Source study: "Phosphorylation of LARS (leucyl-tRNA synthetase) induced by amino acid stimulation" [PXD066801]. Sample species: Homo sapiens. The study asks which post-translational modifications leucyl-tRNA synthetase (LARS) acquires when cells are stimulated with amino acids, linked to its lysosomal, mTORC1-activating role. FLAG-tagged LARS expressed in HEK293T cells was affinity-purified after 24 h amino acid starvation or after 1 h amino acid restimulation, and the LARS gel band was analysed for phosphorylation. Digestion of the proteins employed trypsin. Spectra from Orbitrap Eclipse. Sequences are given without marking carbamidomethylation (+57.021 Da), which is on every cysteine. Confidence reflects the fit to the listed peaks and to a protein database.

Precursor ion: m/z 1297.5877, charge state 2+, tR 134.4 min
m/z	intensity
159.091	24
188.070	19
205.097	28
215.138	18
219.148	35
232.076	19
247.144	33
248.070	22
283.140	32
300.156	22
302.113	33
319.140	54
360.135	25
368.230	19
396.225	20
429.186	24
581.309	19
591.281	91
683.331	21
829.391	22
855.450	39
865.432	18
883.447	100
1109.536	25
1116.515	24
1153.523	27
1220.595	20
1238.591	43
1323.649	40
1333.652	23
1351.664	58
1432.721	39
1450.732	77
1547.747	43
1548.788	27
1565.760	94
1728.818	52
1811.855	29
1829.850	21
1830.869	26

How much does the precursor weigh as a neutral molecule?
2593.161 Da, calculated as (m/z − 1.00728) × 2.

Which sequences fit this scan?
* EIGLWFHPEELVDYTSCAQNW [0.99]

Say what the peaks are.
159.091  Imm-W
205.097  y1
215.138  a2
232.076  internal CA
248.070  internal SC
300.156  b3
302.113  y2-NH3
319.140  y2
360.135  internal CAQ
429.186  y3-H2O
581.309  b5-H2O
855.450  a7
865.432  b7-H2O
883.447  b7
1109.536  b9
1238.591  b10
1333.652  b11-H2O
1351.664  b11
1432.721  b12-H2O
1450.732  b12
1547.747  b13-H2O
1565.760  b13
1728.818  b14
1811.855  b15-H2O
1829.850  b15
1830.869  b15 13C

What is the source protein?
Nucleoside diphosphate kinase A (NME1, P15531), residues 129 to 149.